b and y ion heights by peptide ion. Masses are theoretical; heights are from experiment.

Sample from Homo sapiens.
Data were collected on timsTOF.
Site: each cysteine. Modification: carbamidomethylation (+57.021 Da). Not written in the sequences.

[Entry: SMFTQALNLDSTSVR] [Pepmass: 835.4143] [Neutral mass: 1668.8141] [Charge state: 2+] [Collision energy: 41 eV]
219.0798:331 (b2)
361.2194:385 (y3)
366.1482:415 (b3)
462.2671:669 (y4)
467.1959:315 (b4)
549.2991:315 (y5)
595.2545:423 (b5)
664.3260:577 (y6)
666.2916:1000 (b6)
777.4101:385 (y7)
779.3756:500 (b7)
891.4531:746 (y8)
893.4186:423 (b8)
1004.5371:708 (y9)
1075.5742:477 (y10)
1203.6328:592 (y11)
1304.6804:369 (y12)
1451.7489:400 (y13)
$$$$

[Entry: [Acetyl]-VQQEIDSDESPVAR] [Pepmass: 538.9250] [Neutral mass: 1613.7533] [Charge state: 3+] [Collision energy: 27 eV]
430.7090:768 (y8 2+)
529.3093:424 (y5)
673.3151:1000 (y12 2+)
755.3570:198 (b6)
842.3890:256 (b7)
860.4108:203 (y8)
975.4378:419 (y9)
$$$$

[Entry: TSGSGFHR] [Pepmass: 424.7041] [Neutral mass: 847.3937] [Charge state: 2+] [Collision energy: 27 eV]
312.1779:467 (y2)
459.2463:790 (y3)
516.2678:420 (y4)
603.2997:636 (y5)
660.3212:738 (y6)
674.2892:323 (b7)
747.3533:1000 (y7)
$$$$

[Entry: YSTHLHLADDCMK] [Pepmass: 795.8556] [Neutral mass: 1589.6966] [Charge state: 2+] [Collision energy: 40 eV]
489.2092:771 (b4)
553.2109:657 (y4)
602.2933:962 (b5)
668.2379:314 (y5)
739.2750:1000 (y6)
739.3522:124 (b6)
852.3590:457 (y7)
852.4363:105 (b7)
989.4179:524 (y8)
1038.5004:552 (b9)
1102.5020:486 (y9)
1153.5272:190 (b10)
$$$$

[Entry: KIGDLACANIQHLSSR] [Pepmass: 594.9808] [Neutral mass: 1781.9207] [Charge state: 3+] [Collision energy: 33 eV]
349.1830:579 (y3)
414.2347:391 (b4)
420.7379:398 (y7 2+)
462.2671:724 (y4)
513.2780:318 (y9 2+)
527.3188:180 (b5)
528.7789:506 (b10 2+)
593.2933:318 (y10 2+)
598.3559:180 (b6)
599.3260:1000 (y5)
628.8118:383 (y11 2+)
661.3377:169 (b12 2+)
685.3539:230 (y12 2+)
727.3846:946 (y6)
742.8674:96 (y13 2+)
758.3865:368 (b7)
761.3958:92 (b14 2+)
771.3781:303 (y14 2+)
827.9201:368 (y15 2+)
829.4236:195 (b8)
840.4686:510 (y7)
943.4666:184 (b9)
954.5115:176 (y8)
1025.5487:157 (y9)
1056.5507:38 (b10)
1184.6093:318 (b11)
1185.5793:330 (y10)
1256.6165:107 (y11)
$$$$

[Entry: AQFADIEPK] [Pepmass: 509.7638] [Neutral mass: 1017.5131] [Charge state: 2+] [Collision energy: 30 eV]
244.1656:580 (y2)
347.1714:603 (b3)
373.2082:947 (y3)
418.2085:802 (b4)
486.2922:748 (y4)
601.3192:779 (y5)
672.3563:496 (y6)
819.4247:1000 (y7)
$$$$

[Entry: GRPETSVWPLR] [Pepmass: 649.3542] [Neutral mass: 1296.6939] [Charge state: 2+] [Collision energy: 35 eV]
175.1190:1000 (y1)
385.2558:540 (y3)
541.2729:470 (b5)
571.3351:870 (y4)
628.3049:210 (b6)
670.4035:910 (y5)
727.3734:900 (b7)
757.4355:110 (y6)
858.4832:460 (y7)
913.4526:450 (b8)
1084.5786:830 (y9)
1123.5895:470 (b10)
$$$$

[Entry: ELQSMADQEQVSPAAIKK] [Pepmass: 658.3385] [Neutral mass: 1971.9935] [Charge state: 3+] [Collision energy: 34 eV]
275.2078:847 (y2)
458.2245:190 (b4)
459.3289:861 (y4)
530.3661:525 (y5)
627.4188:489 (y6)
657.3566:795 (y12 2+)
660.3021:234 (b6)
692.8752:664 (y13 2+)
714.4509:905 (y7)
758.3954:1000 (y14 2+)
775.3291:423 (b7)
801.9114:635 (y15 2+)
813.5193:343 (y8)
865.9407:774 (y16 2+)
903.3876:460 (b8)
941.5778:277 (y9)
1070.6205:343 (y10)
1198.6790:161 (y11)
1313.7059:263 (y12)
1585.7163:285 (b15)
$$$$

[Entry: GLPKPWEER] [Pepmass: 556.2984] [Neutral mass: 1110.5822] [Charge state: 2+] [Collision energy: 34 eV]
304.1616:326 (y2)
493.3133:569 (b5)
619.2834:597 (y4)
716.3362:1000 (y5)
844.4312:139 (y6)
941.4839:597 (y7)
$$$$

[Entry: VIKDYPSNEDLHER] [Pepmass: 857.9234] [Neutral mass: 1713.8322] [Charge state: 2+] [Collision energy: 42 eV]
341.2547:475 (b3)
456.2816:295 (b4)
554.3045:1000 (y4)
619.3450:518 (b5)
798.3741:273 (y6)
1096.5018:475 (y9)
1374.5920:237 (y11)
$$$$

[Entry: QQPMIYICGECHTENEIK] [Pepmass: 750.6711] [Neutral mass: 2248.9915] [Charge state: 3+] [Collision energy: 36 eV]
503.2824:314 (y4)
580.2560:943 (y9 2+)
598.3018:857 (b5)
688.7821:1000 (y11 2+)
733.3727:600 (y6)
745.3242:543 (y12 2+)
826.8558:1000 (y13 2+)
870.4316:533 (y7)
883.3978:771 (y14 2+)
948.9181:562 (y15 2+)
997.4445:914 (y16 2+)
1030.4623:486 (y8)
1376.5569:495 (y11)
1652.7043:181 (y13)
$$$$

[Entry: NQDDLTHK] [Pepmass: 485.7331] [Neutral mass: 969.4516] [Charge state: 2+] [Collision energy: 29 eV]
284.1717:766 (y2)
385.2194:495 (y3)
498.3035:738 (y4)
613.3304:673 (y5)
728.3574:1000 (y6)
856.4159:383 (y7)
$$$$

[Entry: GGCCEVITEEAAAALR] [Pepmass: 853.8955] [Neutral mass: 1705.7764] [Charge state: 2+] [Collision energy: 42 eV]
435.1115:817 (b4)
564.1541:817 (b5)
572.3515:1000 (y6)
663.2225:841 (b6)
701.3940:744 (y7)
776.3066:305 (b7)
830.4366:622 (y8)
931.4843:720 (y9)
1044.5684:927 (y10)
1143.6368:427 (y11)
$$$$

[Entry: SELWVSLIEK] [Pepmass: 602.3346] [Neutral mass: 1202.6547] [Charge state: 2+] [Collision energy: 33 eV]
330.1660:605 (b3)
389.2395:219 (y3)
502.3235:1000 (y4)
516.2453:509 (b4)
589.3555:965 (y5)
688.4240:623 (y6)
874.5033:772 (y7)
987.5873:991 (y8)
$$$$